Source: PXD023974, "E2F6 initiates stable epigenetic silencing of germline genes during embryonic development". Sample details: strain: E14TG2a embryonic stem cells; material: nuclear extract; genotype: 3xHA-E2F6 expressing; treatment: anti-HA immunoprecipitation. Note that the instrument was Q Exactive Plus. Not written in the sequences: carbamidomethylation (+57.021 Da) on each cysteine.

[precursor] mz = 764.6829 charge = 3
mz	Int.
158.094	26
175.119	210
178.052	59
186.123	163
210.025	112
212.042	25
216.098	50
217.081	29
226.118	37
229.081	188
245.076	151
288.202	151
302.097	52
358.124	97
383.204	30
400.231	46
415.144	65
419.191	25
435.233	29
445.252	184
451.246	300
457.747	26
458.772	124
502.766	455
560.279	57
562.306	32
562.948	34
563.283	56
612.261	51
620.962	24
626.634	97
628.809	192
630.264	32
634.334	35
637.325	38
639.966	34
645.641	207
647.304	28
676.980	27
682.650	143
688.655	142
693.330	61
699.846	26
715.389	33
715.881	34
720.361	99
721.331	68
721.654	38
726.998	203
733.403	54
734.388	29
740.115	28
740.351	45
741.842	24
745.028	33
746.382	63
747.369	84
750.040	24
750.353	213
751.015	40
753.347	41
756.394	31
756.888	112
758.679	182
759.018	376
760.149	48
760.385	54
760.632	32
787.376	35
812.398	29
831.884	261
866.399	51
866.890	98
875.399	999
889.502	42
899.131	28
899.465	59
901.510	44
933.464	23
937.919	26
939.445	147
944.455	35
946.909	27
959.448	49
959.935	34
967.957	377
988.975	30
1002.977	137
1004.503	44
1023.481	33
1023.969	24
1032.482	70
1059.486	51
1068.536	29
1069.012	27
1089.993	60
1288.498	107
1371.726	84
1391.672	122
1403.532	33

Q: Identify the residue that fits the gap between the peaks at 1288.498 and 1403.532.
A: A difference of 115.034 is observed; it matches aspartate (D), residue mass 115.027.

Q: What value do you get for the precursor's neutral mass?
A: Taking the proton mass 1.00728 off the m/z and then multiplying by 3 gives 2291.027 Da.

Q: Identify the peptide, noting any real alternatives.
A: (+42.01)-ADEGKSYNEHDDRVSFPQR (prob. 0.99)

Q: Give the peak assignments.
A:
m/z 175.119: y1
m/z 400.231: y3
m/z 634.334: y5
m/z 733.403: y6
m/z 889.502: y7
m/z 445.252: y7++
m/z 502.766: y8++
m/z 560.279: y9++
m/z 628.809: y10++
m/z 693.330: y11++
m/z 750.353: y12++
m/z 831.884: y13++
m/z 875.399: y14++
m/z 939.445: y15++
m/z 967.957: y16++
m/z 645.641: y16+++
m/z 1032.482: y17++
m/z 688.655: y17+++
m/z 1089.993: y18++
m/z 726.998: y18+++
m/z 229.081: b2
m/z 358.124: b3
m/z 415.144: b4
m/z 1288.498: b11
m/z 1403.532: b12
m/z 946.909: b16++
m/z 158.094: y1-NH3
m/z 383.204: y3-NH3
m/z 715.389: y6-H2O
m/z 741.842: y12-NH3++
m/z 866.399: y14-H2O++
m/z 866.890: y14-NH3++
m/z 959.448: y16-NH3++
m/z 1023.481: y17-H2O++
m/z 1023.969: y17-NH3++
m/z 612.261: b6-H2O
m/z 758.679: p-H2O+++
m/z 186.123: int(GK)
m/z 217.081: int(DE-CO)
m/z 226.118: int(PQ)
m/z 245.076: int(DE)
m/z 302.097: int(DEG)
m/z 759.018: p-H2O+++ isotope
m/z 959.935: y16-NH3++ isotope